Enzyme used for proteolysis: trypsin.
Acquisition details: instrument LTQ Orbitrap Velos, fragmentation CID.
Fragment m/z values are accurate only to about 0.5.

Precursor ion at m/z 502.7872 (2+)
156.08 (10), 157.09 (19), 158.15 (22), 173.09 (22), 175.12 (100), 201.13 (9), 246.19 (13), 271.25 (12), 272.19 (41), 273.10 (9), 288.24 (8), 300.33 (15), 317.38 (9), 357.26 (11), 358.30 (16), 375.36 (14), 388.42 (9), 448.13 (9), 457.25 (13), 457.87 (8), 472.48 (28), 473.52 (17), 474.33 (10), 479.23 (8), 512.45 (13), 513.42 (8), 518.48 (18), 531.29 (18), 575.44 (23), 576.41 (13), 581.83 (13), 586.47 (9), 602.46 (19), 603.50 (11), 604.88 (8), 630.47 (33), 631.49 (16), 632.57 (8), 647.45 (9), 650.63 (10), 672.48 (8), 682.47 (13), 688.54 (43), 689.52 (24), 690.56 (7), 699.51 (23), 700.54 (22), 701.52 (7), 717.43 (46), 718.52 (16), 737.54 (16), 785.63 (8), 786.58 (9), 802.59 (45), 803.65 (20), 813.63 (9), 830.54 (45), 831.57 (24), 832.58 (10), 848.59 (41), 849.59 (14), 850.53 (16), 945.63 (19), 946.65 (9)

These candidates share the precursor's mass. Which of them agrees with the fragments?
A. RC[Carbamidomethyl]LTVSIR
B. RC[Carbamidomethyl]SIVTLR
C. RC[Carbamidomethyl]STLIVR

RC[Carbamidomethyl]LTVSIR (A).

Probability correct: 99%
Identified fragments: 158.15 -> y1-17 | 175.12 -> y1 | 271.25 -> y2-17 | 288.24 -> y2 | 357.26 -> y3-18 | 358.30 -> y3-17 | 375.36 -> y3 | 531.29 -> b4 | 575.44 -> y5 | 602.46 -> a5 | 630.47 -> b5 | 631.49 -> b5 13C | 688.54 -> y6 | 689.52 -> y6 13C | 699.51 -> b6-18 | 717.43 -> b6 | 718.52 -> b6 13C | 830.54 -> b7 | 848.59 -> y7 | 849.59 -> y7 13C